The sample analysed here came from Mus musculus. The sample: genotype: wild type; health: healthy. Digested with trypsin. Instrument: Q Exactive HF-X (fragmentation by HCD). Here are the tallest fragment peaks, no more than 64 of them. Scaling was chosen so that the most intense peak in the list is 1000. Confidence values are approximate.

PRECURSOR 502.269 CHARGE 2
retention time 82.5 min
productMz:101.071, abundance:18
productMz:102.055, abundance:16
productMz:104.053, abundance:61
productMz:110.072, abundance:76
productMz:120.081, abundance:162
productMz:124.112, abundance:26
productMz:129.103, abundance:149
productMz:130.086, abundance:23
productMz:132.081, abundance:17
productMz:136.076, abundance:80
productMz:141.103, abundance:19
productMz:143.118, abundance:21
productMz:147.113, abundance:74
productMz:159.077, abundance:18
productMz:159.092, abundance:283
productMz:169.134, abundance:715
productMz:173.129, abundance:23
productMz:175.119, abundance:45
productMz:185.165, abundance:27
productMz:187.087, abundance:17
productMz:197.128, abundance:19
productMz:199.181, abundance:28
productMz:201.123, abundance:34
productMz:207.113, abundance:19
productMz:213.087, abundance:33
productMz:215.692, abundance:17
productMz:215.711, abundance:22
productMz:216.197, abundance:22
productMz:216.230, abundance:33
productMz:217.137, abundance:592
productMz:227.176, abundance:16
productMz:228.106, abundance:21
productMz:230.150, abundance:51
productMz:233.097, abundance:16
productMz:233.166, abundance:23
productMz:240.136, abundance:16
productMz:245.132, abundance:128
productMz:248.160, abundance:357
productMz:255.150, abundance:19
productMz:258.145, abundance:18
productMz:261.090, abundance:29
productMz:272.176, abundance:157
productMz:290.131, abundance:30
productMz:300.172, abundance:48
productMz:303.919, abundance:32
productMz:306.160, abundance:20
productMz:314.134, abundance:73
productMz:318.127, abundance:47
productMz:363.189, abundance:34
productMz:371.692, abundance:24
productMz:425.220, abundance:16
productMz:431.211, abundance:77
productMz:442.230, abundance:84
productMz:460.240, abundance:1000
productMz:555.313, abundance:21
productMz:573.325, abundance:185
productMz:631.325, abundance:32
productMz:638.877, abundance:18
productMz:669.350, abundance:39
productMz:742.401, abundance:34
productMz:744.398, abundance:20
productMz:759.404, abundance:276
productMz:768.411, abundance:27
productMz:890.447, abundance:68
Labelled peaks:
147.113	y1 +K
248.160	y2 +T
363.189	y3 +D
460.240	y4 +P
573.325	y5 +I
759.404	y6 +W
890.447	y7 +M
245.132	b2 +LM
431.211	b3 +W
129.103	y1-18
130.086	y1-17
230.150	y2-18
442.230	y4-18
555.313	y5-18
371.692	y6-17^2+
217.137	a2
213.087	int PD
272.176	int WI-28
290.131	int MW-28
300.172	int WI
314.134	int PDT
318.127	int MW
104.053	immonium M
159.092	immonium W
ID: LMWIPDTK
Confidence: 0.99
Not ruled out: none
Molecular formula: C47H74N10O12S
Theoretical neutral mass: 1002.5208 Da
Cleavages seen: 7 of 7
Protein: DDB1- and CUL4-associated factor 7 (Dcaf7, P61963)
Position in protein: 74-81
Species: Mus musculus
Observed mass: 1002.523 Da
Residues the ladder does not order: none